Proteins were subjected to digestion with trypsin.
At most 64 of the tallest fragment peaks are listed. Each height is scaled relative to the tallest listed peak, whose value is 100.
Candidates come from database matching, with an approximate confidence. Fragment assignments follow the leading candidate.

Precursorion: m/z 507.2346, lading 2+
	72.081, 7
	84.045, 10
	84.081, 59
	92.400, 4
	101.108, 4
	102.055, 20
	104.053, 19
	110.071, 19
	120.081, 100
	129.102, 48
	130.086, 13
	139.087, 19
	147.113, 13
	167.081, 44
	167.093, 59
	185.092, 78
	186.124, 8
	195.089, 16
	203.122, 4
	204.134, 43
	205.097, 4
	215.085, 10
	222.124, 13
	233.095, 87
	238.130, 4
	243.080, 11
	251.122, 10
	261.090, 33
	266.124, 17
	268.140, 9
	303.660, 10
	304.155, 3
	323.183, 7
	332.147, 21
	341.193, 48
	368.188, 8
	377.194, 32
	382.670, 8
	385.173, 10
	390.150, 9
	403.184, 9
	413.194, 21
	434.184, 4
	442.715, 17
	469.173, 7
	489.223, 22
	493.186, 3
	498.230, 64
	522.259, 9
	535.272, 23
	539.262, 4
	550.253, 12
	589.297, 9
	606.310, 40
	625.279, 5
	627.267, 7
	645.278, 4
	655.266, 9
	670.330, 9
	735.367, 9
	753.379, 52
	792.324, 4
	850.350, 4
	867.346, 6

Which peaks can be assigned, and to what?
147.113 → y1+
204.134 → y2+
341.193 → y3+
535.272 → y4+
268.140 → y4++
606.310 → y5+
303.660 → y5++
753.379 → y6+
377.194 → y6++
442.715 → y7++
261.090 → b2+
434.184 → b7++
129.102 → y1-H2O+
130.086 → y1-NH3+
186.124 → y2-H2O+
323.183 → y3-H2O+
243.080 → b2-H2O+
390.150 → b3-H2O+
655.266 → b5-H2O+
792.324 → b6-H2O+
102.055 → a1+
233.095 → a2+
498.230 → precursor-H2O++
167.093 → int(HG-CO)
195.089 → int(HG)
238.130 → int(AH(+57.02)-CO)
266.124 → int(AH(+57.02))
332.147 → int(H(+57.02)H)
403.184 → int(AH(+57.02)H)
413.194 → int(FAH(+57.02))
550.253 → int(FAH(+57.02)H)
84.045 → imm(E-H2O)
84.081 → imm(K-NH3)
101.108 → imm(K)
104.053 → imm(M)
110.071 → imm(H)
120.081 → imm(F)

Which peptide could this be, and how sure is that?
EMFAH(+57.02)HGK 90%

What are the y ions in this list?
y1, y2, y3, y4, y5, y6 and y7.

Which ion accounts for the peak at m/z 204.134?
The ion y2+ gives the peak at m/z 204.134; it corresponds to the last 2 residues (GK), charge 1+.